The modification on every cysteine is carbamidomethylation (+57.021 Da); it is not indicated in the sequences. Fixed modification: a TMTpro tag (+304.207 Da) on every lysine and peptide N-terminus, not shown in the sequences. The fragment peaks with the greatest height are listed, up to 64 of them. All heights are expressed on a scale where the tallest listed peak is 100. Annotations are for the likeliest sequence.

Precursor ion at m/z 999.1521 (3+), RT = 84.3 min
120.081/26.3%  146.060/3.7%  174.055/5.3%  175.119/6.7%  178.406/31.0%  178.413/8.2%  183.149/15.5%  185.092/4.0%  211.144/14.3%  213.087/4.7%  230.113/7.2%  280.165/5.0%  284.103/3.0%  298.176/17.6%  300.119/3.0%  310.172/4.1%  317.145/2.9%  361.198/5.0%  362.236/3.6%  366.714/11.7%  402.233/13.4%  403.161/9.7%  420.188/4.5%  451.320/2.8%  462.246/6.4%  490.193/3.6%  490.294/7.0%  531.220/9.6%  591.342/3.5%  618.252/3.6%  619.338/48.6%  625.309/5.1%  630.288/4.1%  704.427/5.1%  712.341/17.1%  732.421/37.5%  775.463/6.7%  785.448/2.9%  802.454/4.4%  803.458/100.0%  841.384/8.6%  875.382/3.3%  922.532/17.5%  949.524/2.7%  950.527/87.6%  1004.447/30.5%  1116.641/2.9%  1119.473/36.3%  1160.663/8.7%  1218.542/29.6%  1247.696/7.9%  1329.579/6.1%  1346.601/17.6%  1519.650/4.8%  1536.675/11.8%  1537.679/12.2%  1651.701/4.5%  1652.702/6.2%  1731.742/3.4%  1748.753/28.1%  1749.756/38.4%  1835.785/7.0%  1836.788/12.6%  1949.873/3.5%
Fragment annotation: y1 +R at 175.119, y2 +W at 361.198, y3 +T at 462.246, y4 +Y at 625.309, y5 +S at 712.341, y6 +E at 841.384, y7 +Y at 1004.447, y8 +D at 1119.473, y9 +V at 1218.542, y10 +Q at 1346.601, y11 +W[+3.9949] at 1536.675, y12 +D at 1651.701, y13 +P at 1748.753, y14 +S at 1835.785, b1 +G at 362.236, b2 +Q at 490.294, b3 +E at 619.338, b4 +L at 732.421, b5 +A at 803.458, b6 +F at 950.527, b8 +PL at 1160.663, b9 +S at 1247.696, y10-NH3 at 1329.579, y11-NH3 at 1519.650, y13-NH3 at 1731.742, b5-H2O at 785.448, a3 at 591.342, a4 at 704.427, a5 at 775.463, a6 at 922.532, PL-CO internal at 183.149, SP internal at 185.092, PL internal at 211.144, PD internal at 213.087, PLS-H2O internal at 280.165, PLS internal at 298.176, SPD internal at 300.119, PDW[+3.9949] internal at 403.161, SPDW[+3.9949] internal at 490.193, PDW[+3.9949]Q internal at 531.220, PDW[+3.9949]QV internal at 630.288, F immonium at 120.081, y11 isotope at 1537.679, y12 isotope at 1652.702, y13 isotope at 1749.756, y14 isotope at 1836.788
Possible sequences:
- GQELAFPLSPDW[+3.9949]QVDYESYTWR, 90%
Chemical formula: C132[13C]7H196N30[15N]2O42 | Monoisotopic mass: 2994.4360 Da | Share of listed intensity explained: 86% | Bond coverage: 20 of 21

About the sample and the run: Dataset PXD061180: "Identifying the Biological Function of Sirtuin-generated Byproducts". The sample was prepared from Homo sapiens. Recorded for this sample: strain: HCT116; material: cell lysate; extract: soluble fraction after 48-58 °C heat gradient; multiplexed treatments: water control, O-acetyl-ADP-ribose, ADP-ribose, nicotinamide, NAD, AMP (1 mM each). The sample was digested using trypsin. Spectra from Orbitrap Fusion Lumos, fragmentation method HCD.